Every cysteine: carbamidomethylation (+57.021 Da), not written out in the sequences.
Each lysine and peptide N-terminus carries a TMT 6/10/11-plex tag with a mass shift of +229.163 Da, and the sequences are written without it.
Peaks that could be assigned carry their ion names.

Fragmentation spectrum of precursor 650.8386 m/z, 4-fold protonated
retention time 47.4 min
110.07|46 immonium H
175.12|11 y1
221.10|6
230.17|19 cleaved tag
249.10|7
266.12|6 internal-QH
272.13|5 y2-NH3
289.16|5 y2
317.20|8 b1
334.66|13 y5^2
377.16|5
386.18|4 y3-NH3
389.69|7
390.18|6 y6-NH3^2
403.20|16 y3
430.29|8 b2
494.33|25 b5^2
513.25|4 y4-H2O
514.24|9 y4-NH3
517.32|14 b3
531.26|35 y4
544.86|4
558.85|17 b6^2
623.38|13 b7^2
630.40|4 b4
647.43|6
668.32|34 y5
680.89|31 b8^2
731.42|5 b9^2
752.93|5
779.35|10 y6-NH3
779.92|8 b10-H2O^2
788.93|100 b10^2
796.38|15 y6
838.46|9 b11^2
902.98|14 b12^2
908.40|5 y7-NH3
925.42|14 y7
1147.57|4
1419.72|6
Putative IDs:
1) SISLKEEDTDVEQHQNNR (confidence 99%)
Mods: only the fixed ones
Formula: C102[13C]8H180N30[15N]2O40
Precursor mass error: +0.4 ppm
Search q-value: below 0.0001
Organism: Drosophila melanogaster
Observed mass: 2599.325 Da

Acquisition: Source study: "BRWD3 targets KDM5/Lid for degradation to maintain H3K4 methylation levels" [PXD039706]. Sampled organism(s): Drosophila melanogaster. Protein cleavage by trypsin. Spectra were acquired by HCD fragmentation; the instrument was Orbitrap Fusion.